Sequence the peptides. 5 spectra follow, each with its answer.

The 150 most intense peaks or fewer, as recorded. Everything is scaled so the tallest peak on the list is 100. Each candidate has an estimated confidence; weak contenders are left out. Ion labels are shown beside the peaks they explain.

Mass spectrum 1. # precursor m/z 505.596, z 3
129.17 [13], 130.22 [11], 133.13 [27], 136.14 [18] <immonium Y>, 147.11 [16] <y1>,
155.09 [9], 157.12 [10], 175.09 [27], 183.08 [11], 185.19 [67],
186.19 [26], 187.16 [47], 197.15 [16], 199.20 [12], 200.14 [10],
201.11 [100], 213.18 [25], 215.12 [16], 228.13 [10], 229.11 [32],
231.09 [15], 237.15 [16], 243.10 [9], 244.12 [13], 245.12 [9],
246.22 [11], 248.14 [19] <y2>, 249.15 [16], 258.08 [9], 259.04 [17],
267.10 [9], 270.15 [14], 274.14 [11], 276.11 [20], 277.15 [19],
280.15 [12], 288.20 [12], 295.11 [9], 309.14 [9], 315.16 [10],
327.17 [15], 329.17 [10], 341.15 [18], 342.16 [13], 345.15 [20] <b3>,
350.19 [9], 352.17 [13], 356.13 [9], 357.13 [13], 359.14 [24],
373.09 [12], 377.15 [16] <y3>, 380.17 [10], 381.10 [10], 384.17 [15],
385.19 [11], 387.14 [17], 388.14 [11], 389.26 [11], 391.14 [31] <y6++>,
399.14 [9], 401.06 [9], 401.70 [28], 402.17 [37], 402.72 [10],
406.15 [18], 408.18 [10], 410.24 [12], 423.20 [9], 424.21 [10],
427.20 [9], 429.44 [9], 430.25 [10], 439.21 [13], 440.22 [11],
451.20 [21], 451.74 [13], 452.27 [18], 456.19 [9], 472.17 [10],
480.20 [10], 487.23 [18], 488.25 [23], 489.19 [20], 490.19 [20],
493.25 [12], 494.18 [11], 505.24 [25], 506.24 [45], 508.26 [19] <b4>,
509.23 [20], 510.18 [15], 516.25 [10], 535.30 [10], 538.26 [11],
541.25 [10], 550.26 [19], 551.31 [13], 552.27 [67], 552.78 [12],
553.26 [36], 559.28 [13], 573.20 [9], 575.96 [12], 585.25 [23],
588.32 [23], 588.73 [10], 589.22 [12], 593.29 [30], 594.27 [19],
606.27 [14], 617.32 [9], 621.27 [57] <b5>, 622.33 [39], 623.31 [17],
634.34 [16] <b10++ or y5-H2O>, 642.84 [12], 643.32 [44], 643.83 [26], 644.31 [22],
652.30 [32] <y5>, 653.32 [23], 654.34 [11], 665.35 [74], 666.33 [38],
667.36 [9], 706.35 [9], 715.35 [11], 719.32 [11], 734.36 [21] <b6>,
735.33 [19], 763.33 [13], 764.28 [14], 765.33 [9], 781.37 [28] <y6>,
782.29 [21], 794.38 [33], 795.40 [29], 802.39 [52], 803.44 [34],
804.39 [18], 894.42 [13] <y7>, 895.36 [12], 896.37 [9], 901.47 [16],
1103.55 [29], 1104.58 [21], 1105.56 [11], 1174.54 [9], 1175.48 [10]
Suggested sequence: KSEYLLEFQETK (firm)

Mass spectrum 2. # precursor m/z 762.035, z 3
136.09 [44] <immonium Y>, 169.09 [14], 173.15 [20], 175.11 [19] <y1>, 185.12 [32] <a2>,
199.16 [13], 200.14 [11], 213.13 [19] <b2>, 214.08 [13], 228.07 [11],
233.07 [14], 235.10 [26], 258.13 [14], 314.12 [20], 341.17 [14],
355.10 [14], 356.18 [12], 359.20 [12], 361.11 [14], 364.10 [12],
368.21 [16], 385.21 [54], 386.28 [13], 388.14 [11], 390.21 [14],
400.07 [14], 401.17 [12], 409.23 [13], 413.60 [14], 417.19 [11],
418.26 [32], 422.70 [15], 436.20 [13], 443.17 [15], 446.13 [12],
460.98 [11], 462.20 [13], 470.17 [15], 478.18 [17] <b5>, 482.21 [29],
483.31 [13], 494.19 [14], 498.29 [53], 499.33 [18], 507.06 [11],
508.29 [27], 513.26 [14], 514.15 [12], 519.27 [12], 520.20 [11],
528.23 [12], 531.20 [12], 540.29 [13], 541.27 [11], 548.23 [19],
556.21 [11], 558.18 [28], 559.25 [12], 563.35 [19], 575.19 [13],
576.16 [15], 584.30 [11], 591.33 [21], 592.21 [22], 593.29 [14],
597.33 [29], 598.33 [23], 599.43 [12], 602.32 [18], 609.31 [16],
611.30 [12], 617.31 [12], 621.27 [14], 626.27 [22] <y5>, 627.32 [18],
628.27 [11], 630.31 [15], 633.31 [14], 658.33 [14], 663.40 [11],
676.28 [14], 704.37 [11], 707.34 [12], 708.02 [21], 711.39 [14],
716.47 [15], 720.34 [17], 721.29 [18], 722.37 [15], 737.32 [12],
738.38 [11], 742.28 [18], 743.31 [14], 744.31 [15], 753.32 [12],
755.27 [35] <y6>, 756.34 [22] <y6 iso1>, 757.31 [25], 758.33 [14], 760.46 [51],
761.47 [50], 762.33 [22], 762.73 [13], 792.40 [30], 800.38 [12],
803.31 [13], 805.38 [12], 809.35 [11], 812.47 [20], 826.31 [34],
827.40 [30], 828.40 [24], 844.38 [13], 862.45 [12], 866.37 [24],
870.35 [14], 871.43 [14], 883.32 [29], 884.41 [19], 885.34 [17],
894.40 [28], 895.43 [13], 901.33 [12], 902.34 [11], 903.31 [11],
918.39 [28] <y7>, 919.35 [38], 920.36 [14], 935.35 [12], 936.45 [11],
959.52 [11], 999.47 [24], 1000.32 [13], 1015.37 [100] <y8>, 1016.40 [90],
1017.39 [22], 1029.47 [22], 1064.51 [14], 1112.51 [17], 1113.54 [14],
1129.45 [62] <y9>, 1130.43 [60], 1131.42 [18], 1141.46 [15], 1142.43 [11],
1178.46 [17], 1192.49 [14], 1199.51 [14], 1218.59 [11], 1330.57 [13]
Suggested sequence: VIPAPTDFNTVNPYENSSYR (good)

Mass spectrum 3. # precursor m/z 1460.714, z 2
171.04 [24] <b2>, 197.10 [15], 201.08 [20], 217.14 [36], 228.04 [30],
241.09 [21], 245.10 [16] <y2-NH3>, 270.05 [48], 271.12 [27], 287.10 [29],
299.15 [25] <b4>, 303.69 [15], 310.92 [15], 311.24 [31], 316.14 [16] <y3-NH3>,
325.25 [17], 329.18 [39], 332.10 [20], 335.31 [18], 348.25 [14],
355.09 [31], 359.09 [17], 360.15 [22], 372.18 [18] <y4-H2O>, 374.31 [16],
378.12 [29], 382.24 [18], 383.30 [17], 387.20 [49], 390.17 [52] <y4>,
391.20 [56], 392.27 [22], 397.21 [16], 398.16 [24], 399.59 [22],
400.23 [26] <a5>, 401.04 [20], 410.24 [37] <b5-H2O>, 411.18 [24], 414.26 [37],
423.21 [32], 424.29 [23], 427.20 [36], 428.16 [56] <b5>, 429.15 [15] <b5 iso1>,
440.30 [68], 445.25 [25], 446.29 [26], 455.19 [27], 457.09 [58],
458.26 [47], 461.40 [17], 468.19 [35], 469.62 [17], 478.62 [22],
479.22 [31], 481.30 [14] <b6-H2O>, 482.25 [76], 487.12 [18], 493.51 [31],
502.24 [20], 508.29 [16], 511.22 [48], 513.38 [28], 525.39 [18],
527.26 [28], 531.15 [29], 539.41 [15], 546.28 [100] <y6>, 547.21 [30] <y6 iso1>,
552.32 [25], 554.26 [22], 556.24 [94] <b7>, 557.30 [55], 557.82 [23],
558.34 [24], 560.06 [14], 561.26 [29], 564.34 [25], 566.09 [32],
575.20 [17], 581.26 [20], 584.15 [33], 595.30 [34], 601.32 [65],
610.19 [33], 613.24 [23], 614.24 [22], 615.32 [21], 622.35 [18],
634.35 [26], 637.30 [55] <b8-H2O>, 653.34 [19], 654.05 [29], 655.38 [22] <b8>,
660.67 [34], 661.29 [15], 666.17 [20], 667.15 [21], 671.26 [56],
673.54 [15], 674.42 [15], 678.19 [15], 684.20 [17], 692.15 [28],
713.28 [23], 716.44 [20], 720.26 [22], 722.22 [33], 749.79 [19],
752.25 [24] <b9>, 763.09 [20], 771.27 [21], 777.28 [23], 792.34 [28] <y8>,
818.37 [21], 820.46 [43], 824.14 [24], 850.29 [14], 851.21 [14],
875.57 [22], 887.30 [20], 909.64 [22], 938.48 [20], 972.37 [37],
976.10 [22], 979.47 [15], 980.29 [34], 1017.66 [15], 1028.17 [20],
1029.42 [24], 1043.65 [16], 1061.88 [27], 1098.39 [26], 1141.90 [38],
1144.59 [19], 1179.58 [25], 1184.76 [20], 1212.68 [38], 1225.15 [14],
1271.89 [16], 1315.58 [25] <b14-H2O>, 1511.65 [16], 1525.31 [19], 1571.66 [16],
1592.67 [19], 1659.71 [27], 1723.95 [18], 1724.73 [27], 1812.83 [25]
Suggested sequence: AVAGEAGVPFFSISGSEFVEM[+15.9949]FVGVGASR (good)

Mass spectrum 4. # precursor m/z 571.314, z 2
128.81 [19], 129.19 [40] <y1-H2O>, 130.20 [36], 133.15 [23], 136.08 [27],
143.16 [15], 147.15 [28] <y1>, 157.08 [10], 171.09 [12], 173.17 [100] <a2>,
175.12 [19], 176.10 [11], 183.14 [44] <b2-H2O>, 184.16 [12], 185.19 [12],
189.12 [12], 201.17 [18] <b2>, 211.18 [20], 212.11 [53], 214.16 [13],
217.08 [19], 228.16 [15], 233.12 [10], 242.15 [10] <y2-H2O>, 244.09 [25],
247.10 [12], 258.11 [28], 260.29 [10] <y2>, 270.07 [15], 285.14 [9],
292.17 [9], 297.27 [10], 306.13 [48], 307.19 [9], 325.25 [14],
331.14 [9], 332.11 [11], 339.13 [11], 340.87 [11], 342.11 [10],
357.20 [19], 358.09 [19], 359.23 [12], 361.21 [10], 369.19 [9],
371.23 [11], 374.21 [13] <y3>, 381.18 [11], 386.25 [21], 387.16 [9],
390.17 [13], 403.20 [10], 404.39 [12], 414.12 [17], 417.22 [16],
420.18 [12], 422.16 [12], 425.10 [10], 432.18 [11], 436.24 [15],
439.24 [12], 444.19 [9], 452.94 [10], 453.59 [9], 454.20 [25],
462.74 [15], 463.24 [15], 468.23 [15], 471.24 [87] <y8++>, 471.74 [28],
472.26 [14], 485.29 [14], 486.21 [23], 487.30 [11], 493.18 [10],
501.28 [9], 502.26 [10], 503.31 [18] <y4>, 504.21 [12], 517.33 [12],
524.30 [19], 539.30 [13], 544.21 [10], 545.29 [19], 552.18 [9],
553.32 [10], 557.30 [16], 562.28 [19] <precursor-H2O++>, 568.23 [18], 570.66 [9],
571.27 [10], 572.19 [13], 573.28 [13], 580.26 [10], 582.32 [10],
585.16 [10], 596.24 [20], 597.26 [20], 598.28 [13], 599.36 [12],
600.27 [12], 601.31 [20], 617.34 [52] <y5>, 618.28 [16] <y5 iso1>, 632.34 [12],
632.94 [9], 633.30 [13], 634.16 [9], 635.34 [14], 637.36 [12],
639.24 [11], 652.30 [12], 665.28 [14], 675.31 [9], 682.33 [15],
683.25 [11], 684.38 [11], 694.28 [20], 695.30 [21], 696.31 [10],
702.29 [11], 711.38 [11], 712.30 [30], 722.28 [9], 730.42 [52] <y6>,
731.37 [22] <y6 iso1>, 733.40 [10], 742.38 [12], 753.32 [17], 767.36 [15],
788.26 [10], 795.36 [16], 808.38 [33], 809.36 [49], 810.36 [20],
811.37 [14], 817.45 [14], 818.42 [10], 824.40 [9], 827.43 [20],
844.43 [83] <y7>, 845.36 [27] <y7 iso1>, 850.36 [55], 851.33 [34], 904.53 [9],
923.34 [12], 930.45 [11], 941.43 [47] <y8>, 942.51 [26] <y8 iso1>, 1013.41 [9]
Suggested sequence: SLPNINENLK (firm)

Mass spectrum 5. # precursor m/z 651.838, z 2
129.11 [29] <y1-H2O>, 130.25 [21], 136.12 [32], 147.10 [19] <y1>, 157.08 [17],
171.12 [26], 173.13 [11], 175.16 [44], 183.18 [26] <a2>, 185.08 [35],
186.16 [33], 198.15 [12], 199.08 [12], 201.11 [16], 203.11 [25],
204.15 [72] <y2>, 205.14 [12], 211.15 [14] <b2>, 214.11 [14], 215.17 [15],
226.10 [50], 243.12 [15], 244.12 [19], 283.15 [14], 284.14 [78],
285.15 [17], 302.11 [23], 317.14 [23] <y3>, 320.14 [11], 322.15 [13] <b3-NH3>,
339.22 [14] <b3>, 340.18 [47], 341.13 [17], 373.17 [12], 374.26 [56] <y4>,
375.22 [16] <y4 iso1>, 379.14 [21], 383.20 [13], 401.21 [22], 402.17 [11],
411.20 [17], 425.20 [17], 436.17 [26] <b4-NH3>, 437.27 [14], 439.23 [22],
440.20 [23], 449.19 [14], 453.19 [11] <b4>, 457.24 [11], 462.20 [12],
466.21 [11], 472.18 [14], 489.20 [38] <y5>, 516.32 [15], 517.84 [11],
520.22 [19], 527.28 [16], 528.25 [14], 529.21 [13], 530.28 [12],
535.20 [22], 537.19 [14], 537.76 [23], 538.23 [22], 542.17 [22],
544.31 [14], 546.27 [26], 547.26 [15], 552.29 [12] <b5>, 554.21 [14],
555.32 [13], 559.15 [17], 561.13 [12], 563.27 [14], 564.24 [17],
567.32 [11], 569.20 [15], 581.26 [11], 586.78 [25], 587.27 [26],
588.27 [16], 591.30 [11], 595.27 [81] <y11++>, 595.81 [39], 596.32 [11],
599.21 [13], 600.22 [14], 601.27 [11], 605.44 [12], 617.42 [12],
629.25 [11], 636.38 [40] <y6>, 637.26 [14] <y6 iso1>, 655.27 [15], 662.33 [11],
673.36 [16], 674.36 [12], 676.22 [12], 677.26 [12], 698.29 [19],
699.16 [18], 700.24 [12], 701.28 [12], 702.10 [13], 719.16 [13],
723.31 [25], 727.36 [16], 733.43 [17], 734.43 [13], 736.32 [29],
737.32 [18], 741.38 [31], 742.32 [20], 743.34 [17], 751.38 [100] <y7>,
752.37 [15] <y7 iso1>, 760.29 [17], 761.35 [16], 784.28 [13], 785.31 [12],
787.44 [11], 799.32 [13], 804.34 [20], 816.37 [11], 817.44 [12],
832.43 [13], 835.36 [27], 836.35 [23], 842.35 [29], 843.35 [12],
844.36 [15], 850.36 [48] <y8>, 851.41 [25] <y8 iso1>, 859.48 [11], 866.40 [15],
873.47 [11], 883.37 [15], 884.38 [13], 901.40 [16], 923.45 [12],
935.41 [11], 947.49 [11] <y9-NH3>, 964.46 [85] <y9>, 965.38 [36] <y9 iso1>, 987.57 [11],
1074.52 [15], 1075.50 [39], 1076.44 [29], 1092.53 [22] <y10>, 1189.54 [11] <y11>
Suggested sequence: LPQNVDFDGLGK (firm)

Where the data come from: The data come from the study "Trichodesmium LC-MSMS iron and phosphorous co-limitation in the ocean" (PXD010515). The analysed material came from Trichodesmium erythraeum IMS101. Sample conditions: strain: IMS101. The protease here was trypsin. Data were collected on Orbitrap Fusion. Fragment tolerance: 0.5 m/z.